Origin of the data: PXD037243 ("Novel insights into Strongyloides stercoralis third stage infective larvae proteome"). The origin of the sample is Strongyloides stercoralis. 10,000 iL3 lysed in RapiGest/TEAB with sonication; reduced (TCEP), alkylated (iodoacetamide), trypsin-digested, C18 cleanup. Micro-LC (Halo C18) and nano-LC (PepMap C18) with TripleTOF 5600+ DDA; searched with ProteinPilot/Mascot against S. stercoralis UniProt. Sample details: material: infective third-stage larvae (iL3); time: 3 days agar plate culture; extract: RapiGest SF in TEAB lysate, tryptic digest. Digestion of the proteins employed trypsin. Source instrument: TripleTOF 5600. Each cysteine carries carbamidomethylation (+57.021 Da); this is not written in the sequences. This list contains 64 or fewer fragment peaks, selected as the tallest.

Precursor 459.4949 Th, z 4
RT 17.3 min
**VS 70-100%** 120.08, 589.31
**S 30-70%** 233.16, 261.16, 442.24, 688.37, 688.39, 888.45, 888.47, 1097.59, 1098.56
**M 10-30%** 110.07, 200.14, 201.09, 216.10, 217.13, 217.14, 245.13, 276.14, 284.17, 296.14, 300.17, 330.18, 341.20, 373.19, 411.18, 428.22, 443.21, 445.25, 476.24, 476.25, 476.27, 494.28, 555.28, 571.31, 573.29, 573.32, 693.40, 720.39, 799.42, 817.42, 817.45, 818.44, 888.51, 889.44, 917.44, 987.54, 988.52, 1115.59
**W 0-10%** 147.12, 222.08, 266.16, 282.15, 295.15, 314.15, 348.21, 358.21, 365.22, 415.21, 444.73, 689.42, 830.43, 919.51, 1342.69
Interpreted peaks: 284.17 = y2+ +HK; 341.20 = y3+ +G; 442.24 = y4+ +T; 589.31 = y5+ +F; 295.15 = y5++; 688.37 = y6+ +V; 817.42 = y7+ +E; 888.45 = y8+ +A; 444.73 = y8++; 987.54 = y9+ +V; 1115.59 = y10+ +Q; 261.16 = b2+ +FL; 476.25 = b4+ +SQ; 573.29 = b5+ +P; 266.16 = y2-H2O+; 799.42 = y7-H2O+; 1097.59 = y10-H2O+; 1098.56 = y10-NH3+; 1342.69 = y12-NH3+; 330.18 = b3-H2O+; 555.28 = b5-H2O+; 830.43 = b7-H2O+; 233.16 = a2+; 201.09 = internal AE; 216.10 = internal SQ; 245.13 = internal PF; 296.14 = internal TGH; 110.07 = immonium H; 120.08 = immonium F
Candidate: FLSQPFQVAEVFTGHK
Assignment confidence: confident
Modified residues: none
Molecular formula: C87H127N21O23
Calculated monoisotopic mass: 1833.9414 Da
Precursor mass error: +5.0 ppm
Backbone bonds with an ion: 12 of 15
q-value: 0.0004
Order not shown by the fragments: F1-L2, S3-Q4, H15-K16